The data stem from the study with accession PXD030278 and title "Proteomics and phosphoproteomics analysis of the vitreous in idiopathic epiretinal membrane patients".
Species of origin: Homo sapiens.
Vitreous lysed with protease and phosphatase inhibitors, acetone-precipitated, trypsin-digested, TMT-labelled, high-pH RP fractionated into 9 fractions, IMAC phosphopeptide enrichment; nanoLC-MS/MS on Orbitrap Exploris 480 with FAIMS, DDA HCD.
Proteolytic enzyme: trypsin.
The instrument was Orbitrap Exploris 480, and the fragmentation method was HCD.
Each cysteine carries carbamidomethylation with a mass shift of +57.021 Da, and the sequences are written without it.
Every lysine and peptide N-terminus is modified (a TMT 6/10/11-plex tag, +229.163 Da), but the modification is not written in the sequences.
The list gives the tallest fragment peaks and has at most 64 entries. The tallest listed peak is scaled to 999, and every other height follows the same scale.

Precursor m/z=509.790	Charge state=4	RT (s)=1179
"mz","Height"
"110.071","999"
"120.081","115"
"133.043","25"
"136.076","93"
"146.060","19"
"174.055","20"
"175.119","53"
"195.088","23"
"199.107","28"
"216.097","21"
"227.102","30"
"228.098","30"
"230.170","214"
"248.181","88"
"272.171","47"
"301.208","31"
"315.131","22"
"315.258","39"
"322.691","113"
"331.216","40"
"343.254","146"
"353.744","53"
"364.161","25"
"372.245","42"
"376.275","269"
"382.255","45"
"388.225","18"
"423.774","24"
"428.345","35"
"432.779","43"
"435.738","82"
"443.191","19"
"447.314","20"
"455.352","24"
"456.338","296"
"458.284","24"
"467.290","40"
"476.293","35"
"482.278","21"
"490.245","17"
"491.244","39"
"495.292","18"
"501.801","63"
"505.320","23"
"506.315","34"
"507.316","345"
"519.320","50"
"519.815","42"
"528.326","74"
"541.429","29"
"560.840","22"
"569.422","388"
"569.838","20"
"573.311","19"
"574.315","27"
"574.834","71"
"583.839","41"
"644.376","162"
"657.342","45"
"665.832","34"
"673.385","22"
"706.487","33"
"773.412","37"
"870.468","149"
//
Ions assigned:
  376.275 y1 +K
  507.316 y2 +M
  644.376 y3 +H
  322.691 y3²⁺
  773.412 y4 +E
  870.468 y5 +P
  435.738 y5²⁺
  665.832 y10²⁺
  343.254 b1 +L
  456.338 b2 +I
  569.422 b3 +L
  706.487 b4 +H
  353.744 b4²⁺
  382.255 b5²⁺ +G
  432.779 b6²⁺ +T
  476.293 b7²⁺ +S
  519.815 b8²⁺ +S
  583.839 b9²⁺ +Q
  423.774 b6-H2O²⁺
  467.290 b7-H2O²⁺
  574.834 b9-H2O²⁺
  315.258 a1
  428.345 a2
  541.429 a3
  195.088 int(HG)
  199.107 int(PE-CO)
  216.097 int(SQ)
  227.102 int(PE)
  364.161 int(PEH)
  110.071 imm(H)
  230.170 cleaved tag
ID: LILHGTSSQPEHMK (99%)
PTMs: only the fixed ones | Calculated monoisotopic mass: 2035.1290 Da | Explained intensity: 76% | Cleavages seen: 13 of 13 | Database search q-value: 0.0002 | Precursor neutral mass: 2035.131 Da